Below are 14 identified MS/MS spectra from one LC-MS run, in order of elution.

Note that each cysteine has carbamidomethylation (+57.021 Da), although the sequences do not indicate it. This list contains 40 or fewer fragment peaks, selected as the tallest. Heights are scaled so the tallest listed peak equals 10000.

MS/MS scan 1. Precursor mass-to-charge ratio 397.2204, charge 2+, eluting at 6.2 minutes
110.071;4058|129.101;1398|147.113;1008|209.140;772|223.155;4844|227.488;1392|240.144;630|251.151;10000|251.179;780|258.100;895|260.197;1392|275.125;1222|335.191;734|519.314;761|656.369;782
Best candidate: HHAISTK
Confidence: 98%
PTMs: none
Molecular formula: C34H56N12O10
Backbone bonds with an ion: 4 of 6
Source protein: Calnexin (CANX, A7Z066)
Species: Bos taurus
Neutral mass: 792.426 Da
Peak assignments: 110.07 [H immonium], 129.10 [y1-H2O], 147.11 [y1], 275.13 [b2], 335.19 [y3], 519.31 [y5], 656.37 [y6]

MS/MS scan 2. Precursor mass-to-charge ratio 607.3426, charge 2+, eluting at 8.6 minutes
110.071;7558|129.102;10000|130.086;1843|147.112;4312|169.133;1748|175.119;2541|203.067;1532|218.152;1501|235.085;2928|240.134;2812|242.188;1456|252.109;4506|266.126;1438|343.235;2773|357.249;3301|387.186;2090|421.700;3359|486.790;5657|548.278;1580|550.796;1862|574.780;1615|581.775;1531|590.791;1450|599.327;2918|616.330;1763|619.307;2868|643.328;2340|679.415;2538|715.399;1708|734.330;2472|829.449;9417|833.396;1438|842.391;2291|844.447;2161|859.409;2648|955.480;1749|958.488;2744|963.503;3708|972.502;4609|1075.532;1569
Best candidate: LKQEATAEPVK
Confidence: 99%
PTMs: none
Molecular formula: C53H92N14O18
Backbone bonds with an ion: 6 of 10
Source protein: Double-stranded RNA-specific adenosine deaminase (ADAR, A0AAA9S255)
Species: Bos taurus
Neutral mass: 1212.671 Da
Peak assignments: 129.10 [y1-H2O], 130.09 [y1-NH3], 147.11 [y1], 242.19 [b2], 343.24 [y3], 550.80 [y10²⁺], 715.40 [y7], 844.45 [y8], 955.48 [y9-NH3], 972.50 [y9]

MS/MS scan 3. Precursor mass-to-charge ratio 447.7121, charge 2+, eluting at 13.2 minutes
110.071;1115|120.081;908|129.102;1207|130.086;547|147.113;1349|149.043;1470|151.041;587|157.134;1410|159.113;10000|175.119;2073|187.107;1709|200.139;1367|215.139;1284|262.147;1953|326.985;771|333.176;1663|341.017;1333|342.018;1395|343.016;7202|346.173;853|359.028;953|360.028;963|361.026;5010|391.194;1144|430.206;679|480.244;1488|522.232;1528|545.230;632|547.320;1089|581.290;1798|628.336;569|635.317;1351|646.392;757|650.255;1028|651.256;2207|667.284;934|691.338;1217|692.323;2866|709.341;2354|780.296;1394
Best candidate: NLCASAMK
Confidence: 90%
PTMs: only the fixed ones
Molecular formula: C35H63N11O12S2
Backbone bonds with an ion: 2 of 7
Source protein: ATP-dependent RNA helicase (DDX31, A0AAA9RRF7)
Species: Bos taurus
Neutral mass: 893.410 Da
Peak assignments: 129.10 [y1-H2O], 130.09 [y1-NH3], 147.11 [y1], 200.14 [a2], 650.26 [y6-NH3], 667.28 [y6]

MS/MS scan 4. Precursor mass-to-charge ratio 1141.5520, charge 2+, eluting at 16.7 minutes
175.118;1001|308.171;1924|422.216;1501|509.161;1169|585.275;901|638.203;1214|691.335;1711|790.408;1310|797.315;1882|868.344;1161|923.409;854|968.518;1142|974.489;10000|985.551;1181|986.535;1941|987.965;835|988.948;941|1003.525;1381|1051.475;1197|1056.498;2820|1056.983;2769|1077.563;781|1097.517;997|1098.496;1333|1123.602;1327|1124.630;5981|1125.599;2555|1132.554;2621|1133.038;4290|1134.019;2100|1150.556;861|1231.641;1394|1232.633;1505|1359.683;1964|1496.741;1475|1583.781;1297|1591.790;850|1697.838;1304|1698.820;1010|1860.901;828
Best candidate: VAHNYNSHQVENVVSSSGPTR
Confidence: 99%
PTMs: none
Molecular formula: C95H148N32O34
Backbone bonds with an ion: 13 of 20
Source protein: Laminin subunit beta 3 (LAMB3, F1MMK1)
Species: Bos taurus
Neutral mass: 2281.089 Da
Peak assignments: 175.12 [y1], 308.17 [b3], 422.22 [b4], 585.28 [b5], 691.34 [y7], 790.41 [y8], 923.41 [b8], 987.97 [y18²⁺], 1003.53 [y10], 1051.48 [b9], 1056.50 [y19²⁺], 1132.55 [y11], 1133.04 [parent-NH3²⁺], 1150.56 [b10], 1231.64 [y12], 1359.68 [y13], 1496.74 [y14], 1583.78 [y15], 1591.79 [b14], 1697.84 [y16], 1860.90 [y17]

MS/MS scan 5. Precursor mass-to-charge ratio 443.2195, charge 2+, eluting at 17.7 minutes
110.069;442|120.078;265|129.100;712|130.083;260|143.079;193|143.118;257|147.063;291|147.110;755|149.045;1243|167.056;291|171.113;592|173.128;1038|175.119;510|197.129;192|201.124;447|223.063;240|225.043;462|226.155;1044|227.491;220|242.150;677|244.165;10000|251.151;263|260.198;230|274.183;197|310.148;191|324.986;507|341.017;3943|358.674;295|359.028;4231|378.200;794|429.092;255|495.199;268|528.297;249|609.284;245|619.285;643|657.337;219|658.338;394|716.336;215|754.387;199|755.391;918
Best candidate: MPEMHLK
Confidence: 90%
PTMs: none
Molecular formula: C38H64N10O10S2
Backbone bonds with an ion: 5 of 6
Source protein: AHNAK nucleoprotein (AHNAK, A0A3Q1NE82)
Species: Bos taurus
Neutral mass: 884.424 Da
Peak assignments: 110.07 [H immonium], 147.11 [y1], 260.20 [y2], 528.30 [y4], 657.34 [y5], 754.39 [y6]

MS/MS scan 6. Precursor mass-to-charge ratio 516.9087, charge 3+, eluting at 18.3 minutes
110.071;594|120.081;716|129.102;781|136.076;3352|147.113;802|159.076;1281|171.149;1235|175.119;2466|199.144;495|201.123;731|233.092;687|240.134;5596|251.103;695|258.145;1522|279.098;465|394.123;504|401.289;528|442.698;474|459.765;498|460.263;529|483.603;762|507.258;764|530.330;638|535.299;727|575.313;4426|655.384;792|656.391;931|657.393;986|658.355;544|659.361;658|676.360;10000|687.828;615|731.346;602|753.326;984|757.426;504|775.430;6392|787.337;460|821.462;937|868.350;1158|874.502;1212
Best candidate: SSGREEEDEELLR
Confidence: 90%
PTMs: none
Molecular formula: C61H101N19O28
Backbone bonds with an ion: 5 of 12
Source protein: Actin binding LIM protein 1 (ABLIM1, A0A3Q1MQ81)
Species: Bos taurus
Neutral mass: 1547.704 Da
Peak assignments: 175.12 [y1], 401.29 [y3], 530.33 [y4], 687.83 [y11²⁺], 731.35 [y12²⁺]
Further peaks fit a co-eluting peptide: YDDMASAMK (2+, m/z 516.21): 147.11 [y1], 279.10 [b2], 394.12 [b3], 507.26 [y5], 753.33 [y7], 868.35 [y8]

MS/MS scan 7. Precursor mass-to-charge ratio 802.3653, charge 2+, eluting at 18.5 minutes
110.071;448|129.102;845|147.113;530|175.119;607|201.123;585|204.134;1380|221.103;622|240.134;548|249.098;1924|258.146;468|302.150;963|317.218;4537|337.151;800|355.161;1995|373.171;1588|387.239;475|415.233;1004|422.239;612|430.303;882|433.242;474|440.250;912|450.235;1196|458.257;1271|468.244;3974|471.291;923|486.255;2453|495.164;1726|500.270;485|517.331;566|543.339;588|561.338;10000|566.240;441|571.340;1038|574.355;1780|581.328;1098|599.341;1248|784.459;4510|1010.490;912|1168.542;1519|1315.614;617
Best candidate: [Gln->pyro-Glu]-QHMDVTGEDHPLNK
Confidence: 90%
PTMs: cyclisation to pyroglutamate on the N-terminus
Molecular formula: C67H102N20O24S
Backbone bonds with an ion: 5 of 13
Neutral mass: 1602.716 Da
Peak assignments: 110.07 [H immonium], 129.10 [y1-H2O], 147.11 [y1], 221.10 [a2], 249.10 [b2], 471.29 [y4], 495.16 [b4], 1010.49 [y9]

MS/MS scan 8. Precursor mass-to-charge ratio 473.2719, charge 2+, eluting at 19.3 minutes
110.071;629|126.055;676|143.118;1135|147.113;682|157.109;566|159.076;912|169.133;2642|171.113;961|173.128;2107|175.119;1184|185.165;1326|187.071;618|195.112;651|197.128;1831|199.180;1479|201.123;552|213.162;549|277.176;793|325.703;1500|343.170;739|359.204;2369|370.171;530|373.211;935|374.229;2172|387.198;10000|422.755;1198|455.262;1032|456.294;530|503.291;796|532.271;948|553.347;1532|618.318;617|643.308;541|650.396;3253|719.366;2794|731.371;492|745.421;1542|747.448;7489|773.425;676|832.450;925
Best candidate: ILTDSIQR
Confidence: 90%
PTMs: none
Molecular formula: C40H72N12O14
Backbone bonds with an ion: 5 of 7
Neutral mass: 944.529 Da
Peak assignments: 157.11 [y1-H2O], 175.12 [y1], 199.18 [a2], 503.29 [y4], 618.32 [y5], 719.37 [y6], 832.45 [y7]
Further peaks fit a co-eluting peptide: VPPPPPIAR (2+, m/z 472.29): 197.13 [b2], 456.29 [y4], 553.35 [y5], 650.40 [y6], 747.45 [y7]

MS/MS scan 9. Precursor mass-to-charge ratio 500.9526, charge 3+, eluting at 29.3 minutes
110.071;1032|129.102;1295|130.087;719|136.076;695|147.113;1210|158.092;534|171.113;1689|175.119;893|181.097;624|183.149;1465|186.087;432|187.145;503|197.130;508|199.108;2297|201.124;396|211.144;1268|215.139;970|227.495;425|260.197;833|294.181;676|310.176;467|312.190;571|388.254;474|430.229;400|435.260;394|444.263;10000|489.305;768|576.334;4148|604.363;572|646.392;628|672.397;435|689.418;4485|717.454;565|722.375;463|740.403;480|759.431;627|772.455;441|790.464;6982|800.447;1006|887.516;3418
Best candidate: KSSLIHISPDIYK
Confidence: 90%
PTMs: none
Molecular formula: C69H113N17O20
Backbone bonds with an ion: 3 of 12
Source protein: Placenta-expressed transcript 1 protein (PLET1, A5D7U1)
Species: Bos taurus
Neutral mass: 1499.836 Da
Peak assignments: 110.07 [H immonium], 129.10 [y1-H2O], 130.09 [y1-NH3], 136.08 [Y immonium], 147.11 [y1], 199.11 [b2-NH3], 310.18 [y2], 722.38 [y6]
Further peaks fit a co-eluting peptide: IPTISTQLK (2+, m/z 500.81): 211.14 [b2], 260.20 [y2], 312.19 [b3], 388.25 [y3], 489.31 [y4], 576.33 [y5], 689.42 [y6], 790.46 [y7], 887.52 [y8]

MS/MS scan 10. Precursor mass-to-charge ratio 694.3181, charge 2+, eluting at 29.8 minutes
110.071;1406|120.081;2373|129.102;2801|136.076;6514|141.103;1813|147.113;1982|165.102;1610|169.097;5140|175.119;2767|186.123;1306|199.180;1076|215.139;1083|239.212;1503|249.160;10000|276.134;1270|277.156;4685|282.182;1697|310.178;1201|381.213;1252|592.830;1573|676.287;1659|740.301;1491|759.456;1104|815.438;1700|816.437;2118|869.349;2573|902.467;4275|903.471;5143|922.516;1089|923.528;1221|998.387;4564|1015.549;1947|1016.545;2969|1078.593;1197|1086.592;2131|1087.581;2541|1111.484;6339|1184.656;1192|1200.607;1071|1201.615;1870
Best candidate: YLIEEDEDAYK
Confidence: 99%
PTMs: none
Molecular formula: C62H90N12O24
Backbone bonds with an ion: 7 of 10
Neutral mass: 1386.622 Da
Peak assignments: 129.10 [y1-H2O], 136.08 [Y immonium], 147.11 [y1], 249.16 [a2], 277.16 [b2], 310.18 [y2], 381.21 [y3], 740.30 [y6], 869.35 [y7], 998.39 [y8], 1111.48 [y9]

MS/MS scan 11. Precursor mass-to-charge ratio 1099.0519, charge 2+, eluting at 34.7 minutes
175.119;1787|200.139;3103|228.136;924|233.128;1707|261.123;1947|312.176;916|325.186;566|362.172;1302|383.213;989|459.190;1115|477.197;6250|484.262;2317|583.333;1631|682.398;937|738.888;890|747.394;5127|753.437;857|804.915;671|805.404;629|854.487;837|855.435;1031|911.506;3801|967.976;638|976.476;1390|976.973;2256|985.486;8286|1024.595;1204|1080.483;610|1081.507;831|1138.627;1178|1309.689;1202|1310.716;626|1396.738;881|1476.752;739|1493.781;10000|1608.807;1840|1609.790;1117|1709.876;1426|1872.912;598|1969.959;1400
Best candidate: NIPYTDPSGNNLGTAVVTAHR
Confidence: 99%
PTMs: none
Molecular formula: C94H149N29O32
Backbone bonds with an ion: 18 of 20
Source protein: Collagen alpha-1(VII) chain (COL7A1, A0AAA9TK71)
Species: Bos taurus
Neutral mass: 2196.089 Da
Peak assignments: 175.12 [y1], 200.14 [a2], 228.14 [b2], 233.13 [int. PY-CO], 261.12 [int. PY], 312.18 [y2], 325.19 [b3], 362.17 [int. PYT], 383.21 [y3], 477.20 [int. PYTD], 484.26 [y4], 583.33 [y5], 682.40 [y6], 738.89 [y15-NH3²⁺], 747.39 [y15²⁺], 753.44 [y7], 804.92 [y16²⁺], 854.49 [y8], 855.44 [y17²⁺], 911.51 [y9], 976.48 [y19-H2O²⁺], 976.97 [y19-NH3²⁺], 985.49 [y19²⁺], 1024.60 [y10], 1138.63 [y11], 1309.69 [y13], 1396.74 [y14], 1476.75 [y15-NH3], 1493.78 [y15], 1608.81 [y16], 1709.88 [y17], 1872.91 [y18], 1969.96 [y19]

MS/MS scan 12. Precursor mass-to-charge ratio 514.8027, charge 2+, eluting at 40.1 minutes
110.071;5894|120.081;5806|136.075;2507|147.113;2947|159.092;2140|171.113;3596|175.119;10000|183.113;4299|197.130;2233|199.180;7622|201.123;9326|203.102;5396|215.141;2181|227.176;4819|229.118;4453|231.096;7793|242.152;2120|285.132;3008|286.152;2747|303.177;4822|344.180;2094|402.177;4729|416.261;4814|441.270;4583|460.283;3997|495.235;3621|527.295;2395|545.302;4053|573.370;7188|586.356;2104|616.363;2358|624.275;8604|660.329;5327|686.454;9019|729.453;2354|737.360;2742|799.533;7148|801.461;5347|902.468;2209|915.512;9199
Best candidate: IGELDLQLK
Confidence: 90%
PTMs: none
Molecular formula: C46H81N11O15
Backbone bonds with an ion: 5 of 8
Source protein: Focadhesin (FOCAD, A0A3Q1MN26)
Species: Bos taurus
Neutral mass: 1027.591 Da
Peak assignments: 147.11 [y1], 171.11 [b2], 616.36 [y5], 729.45 [y6], 915.51 [y8]
Further peaks fit a co-eluting peptide: TEIIILATR (2+, m/z 515.32): 175.12 [y1], 231.10 [b2], 344.18 [b3], 573.37 [y5], 686.45 [y6], 799.53 [y7]

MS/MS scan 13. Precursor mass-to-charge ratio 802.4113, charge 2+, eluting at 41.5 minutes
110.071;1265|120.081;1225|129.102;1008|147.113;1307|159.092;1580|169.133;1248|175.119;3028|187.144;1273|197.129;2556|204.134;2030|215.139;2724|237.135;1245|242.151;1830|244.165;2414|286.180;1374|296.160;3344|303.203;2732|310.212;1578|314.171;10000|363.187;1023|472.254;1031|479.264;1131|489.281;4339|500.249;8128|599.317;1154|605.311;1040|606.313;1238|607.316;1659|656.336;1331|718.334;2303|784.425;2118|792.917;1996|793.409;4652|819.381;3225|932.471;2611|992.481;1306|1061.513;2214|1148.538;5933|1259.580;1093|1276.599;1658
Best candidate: LTLQSELTGDELER
Confidence: 99%
PTMs: none
Molecular formula: C67H114N18O27
Backbone bonds with an ion: 8 of 13
Source protein: Tuftelin (TUFT1, P27628)
Species: Bos taurus
Neutral mass: 1602.808 Da
Peak assignments: 175.12 [y1], 187.14 [a2], 197.13 [b2-H2O], 215.14 [b2], 310.21 [b3-H2O], 718.33 [y6], 793.41 [parent-H2O²⁺], 819.38 [y7], 932.47 [y8], 1061.51 [y9], 1148.54 [y10], 1259.58 [y11-NH3], 1276.60 [y11]

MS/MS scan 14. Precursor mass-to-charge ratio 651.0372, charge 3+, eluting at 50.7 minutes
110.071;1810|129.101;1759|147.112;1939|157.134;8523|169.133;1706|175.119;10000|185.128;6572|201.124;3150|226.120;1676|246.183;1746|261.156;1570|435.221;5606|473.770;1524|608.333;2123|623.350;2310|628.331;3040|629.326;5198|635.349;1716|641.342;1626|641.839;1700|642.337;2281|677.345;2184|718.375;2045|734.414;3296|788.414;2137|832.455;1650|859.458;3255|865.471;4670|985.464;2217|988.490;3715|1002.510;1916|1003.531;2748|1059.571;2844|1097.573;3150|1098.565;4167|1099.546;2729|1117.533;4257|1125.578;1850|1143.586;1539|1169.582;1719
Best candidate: VVEHLGVLTGPQLFSLNK
Confidence: 90%
PTMs: none
Molecular formula: C90H147N23O25
Backbone bonds with an ion: 6 of 17
Source protein: Epidermal growth factor receptor kinase substrate 8-like protein 2 (EPS8L2, G5E5T1)
Species: Bos taurus
Neutral mass: 1950.090 Da
Peak assignments: 110.07 [H immonium], 129.10 [y1-H2O], 147.11 [y1], 261.16 [y2], 473.77 [y8²⁺], 608.33 [y5], 635.35 [b6], 734.41 [b7], 832.46 [y7-NH3]

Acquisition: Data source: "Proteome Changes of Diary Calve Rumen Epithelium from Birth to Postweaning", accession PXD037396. The sample was taken from Bos taurus. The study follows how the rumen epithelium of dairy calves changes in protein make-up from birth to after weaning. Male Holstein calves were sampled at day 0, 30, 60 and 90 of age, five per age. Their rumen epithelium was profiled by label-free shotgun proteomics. Experimental condition: strain: Holstein; material: rumen epithelium. Proteolysis was carried out with trypsin. Spectra from Q Exactive HF, fragmentation method HCD.